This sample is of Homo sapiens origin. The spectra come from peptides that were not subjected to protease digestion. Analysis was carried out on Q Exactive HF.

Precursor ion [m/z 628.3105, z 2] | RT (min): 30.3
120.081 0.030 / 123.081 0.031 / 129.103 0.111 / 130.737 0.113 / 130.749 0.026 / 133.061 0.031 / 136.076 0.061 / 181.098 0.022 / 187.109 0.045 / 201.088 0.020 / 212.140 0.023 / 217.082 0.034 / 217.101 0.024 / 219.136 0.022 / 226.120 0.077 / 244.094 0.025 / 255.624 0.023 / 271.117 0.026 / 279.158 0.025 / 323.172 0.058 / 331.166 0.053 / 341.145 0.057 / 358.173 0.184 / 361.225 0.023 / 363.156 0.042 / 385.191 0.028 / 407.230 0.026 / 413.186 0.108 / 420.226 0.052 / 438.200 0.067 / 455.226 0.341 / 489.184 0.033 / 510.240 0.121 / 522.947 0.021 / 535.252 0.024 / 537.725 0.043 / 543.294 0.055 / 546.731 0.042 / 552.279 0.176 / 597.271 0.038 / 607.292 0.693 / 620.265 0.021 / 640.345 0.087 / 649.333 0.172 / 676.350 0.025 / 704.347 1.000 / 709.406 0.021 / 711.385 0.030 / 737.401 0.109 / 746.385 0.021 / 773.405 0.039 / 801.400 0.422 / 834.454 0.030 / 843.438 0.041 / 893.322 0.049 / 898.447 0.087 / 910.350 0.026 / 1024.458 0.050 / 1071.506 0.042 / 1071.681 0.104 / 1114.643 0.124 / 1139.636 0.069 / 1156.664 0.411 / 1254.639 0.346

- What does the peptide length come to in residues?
  Residue count: 12.

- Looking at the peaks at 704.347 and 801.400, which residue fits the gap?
  A difference of 97.053 is observed; it matches proline (P), residue mass 97.053.

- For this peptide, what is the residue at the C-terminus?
  Residue: asparagine (N).

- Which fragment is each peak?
  133.061 y1 +N, 358.173 y3 +PQ, 455.226 y4 +P, 552.279 y5 +P, 649.333 y6 +P, 746.385 y7 +P, 843.438 y8 +P, 413.186 b4, 510.240 b5 +P, 607.292 b6 +P, 704.347 b7 +P, 801.400 b8 +P, 898.447 b9 +P, 244.094 y2-NH3, 341.145 y3-NH3, 438.200 y4-NH3, 535.252 y5-NH3, 181.098 b2-CH4SO, 543.294 b6-CH4SO, 640.345 b7-CH4SO, 737.401 b8-CH4SO, 834.454 b9-CH4SO, 217.101 a2, 385.191 a4, 676.350 a7, 773.405 a8, 226.120 internal-PQ, 323.172 internal-PPQ, 420.226 internal-PPPQ

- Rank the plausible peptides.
  M[Oxidation]PPAPPPPPPQN
Match probability: 0.98
Also possible: none

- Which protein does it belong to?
  Splicing factor 1 (SF1, Q15637), residues 628 to 639.

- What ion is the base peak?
  The ion b7 gives the peak at m/z 704.347; it corresponds to the first 7 residues (MPPAPPP), charge 1+.

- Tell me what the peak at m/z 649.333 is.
  m/z 649.333 corresponds to y6, i.e. the last 6 residues (PPPPQN), charge 1+.

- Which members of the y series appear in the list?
  y1, y3, y4, y5, y6, y7 and y8.